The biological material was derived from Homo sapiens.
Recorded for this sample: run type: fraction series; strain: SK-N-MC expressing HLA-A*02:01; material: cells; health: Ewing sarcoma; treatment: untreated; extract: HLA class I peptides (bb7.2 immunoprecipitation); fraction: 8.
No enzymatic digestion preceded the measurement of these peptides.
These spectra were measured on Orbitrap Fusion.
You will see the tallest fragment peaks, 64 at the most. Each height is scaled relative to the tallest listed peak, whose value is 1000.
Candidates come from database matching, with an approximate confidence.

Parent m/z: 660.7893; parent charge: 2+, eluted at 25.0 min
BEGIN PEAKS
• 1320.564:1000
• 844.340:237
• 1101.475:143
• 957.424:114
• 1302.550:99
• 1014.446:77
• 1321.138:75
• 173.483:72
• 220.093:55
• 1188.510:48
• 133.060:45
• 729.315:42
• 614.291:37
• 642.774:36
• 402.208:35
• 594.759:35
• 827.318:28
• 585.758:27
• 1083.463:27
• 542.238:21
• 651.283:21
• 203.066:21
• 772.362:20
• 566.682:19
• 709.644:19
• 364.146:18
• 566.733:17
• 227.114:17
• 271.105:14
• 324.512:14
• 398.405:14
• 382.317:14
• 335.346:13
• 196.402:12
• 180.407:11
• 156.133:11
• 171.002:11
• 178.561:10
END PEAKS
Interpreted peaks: 133.06 -> y1 +N, 220.09 -> y2 +S, 364.15 -> y4 +GS, 402.21 -> b4, 614.29 -> b6 +PD, 729.32 -> b7 +D, 844.34 -> b8 +D, 957.42 -> b9 +L, 1014.45 -> b10 +G, 1101.48 -> b11 +S, 1188.51 -> b12 +S, 594.76 -> b12++, 203.07 -> y2-NH3, 227.11 -> b2-NH3, 827.32 -> b8-NH3, 1083.46 -> b11-H2O, 542.24 -> b11-H2O++, 585.76 -> b12-H2O++, 1320.56 -> precursor
Ranked matches:
1. RSASPDDDLGSSN (0.99)
Molecular formula: C50H81N17O25
Theoretical neutral mass: 1319.5590 Da
Precursor mass error: +3.9 ppm
Explained intensity: 80%
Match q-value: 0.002
Source protein: Small acidic protein (SMAP, O00193)
Neutral mass: 1319.564 Da